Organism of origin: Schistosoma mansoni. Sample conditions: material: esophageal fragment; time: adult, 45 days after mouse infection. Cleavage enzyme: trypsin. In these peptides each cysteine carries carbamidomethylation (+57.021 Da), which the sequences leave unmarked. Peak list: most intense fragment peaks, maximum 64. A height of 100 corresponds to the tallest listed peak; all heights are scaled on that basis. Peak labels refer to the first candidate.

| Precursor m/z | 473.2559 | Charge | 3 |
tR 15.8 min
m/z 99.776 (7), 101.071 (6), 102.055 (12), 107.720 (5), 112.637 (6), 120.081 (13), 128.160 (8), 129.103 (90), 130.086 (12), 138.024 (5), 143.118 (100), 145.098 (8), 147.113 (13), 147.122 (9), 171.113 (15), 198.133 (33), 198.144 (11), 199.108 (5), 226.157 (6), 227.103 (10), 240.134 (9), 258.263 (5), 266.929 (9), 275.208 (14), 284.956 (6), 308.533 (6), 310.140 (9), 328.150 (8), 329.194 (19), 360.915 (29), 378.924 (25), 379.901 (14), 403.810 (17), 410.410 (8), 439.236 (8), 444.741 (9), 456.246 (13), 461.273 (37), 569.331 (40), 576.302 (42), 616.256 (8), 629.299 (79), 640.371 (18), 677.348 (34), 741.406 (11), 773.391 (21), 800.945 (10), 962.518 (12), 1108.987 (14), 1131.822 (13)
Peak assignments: 129.103 y1-H2O; 576.302 y5; 569.331 b5; 461.273 y4; 677.348 y6; 640.371 b6; 275.208 y2; 456.246 b4; 147.113 y1; 130.086 y1-NH3; 962.518 y9; 102.055 imm E; 310.140 int. PET-H2O; 328.150 int. PET; 226.157 b2
Leading candidate: KPETIATTN(deam)GEKK (prob. 99%)
Elemental formula: C60H104N16O23; Mass error: -0.1 ppm; Share of listed intensity explained: 39%; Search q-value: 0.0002; Precursor neutral mass: 1416.746 Da